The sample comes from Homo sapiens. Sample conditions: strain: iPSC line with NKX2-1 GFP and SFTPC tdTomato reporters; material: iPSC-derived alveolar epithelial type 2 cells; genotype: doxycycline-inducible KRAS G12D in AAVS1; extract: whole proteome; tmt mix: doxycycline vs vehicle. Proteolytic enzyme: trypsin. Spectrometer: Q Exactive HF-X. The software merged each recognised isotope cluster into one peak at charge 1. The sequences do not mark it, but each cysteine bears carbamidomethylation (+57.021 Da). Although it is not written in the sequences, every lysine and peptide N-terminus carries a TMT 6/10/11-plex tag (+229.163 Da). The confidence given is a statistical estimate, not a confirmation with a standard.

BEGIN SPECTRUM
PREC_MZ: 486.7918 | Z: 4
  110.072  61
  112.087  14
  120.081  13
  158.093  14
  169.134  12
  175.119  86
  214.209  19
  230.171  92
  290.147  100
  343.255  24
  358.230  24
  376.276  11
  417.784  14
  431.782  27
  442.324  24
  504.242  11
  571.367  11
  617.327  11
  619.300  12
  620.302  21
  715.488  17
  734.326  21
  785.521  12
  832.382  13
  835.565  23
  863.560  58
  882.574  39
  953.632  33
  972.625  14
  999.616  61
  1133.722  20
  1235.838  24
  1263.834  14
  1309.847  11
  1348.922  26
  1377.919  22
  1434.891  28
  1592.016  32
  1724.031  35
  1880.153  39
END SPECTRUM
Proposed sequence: KQVRPM(ox)LLVDDR (confidence 90%)
Chemical formula: C79[13C]8H152N22[15N]2O23S
Precursor mass error: -0.6 ppm
Explained intensity: 34%
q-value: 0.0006
Taxon: Homo sapiens
Measured neutral mass: 1943.138 Da
Peak annotations: 112.09 [imm R-NH3], 158.09 [y_1-NH3], 175.12 [y_1], 230.17 [whole tag], 290.15 [y_2], 504.24 [y_4], 617.33 [y_5], 715.49 [b_2], 953.63 [b_4-NH3], 1263.83 [b_7-CH4SO]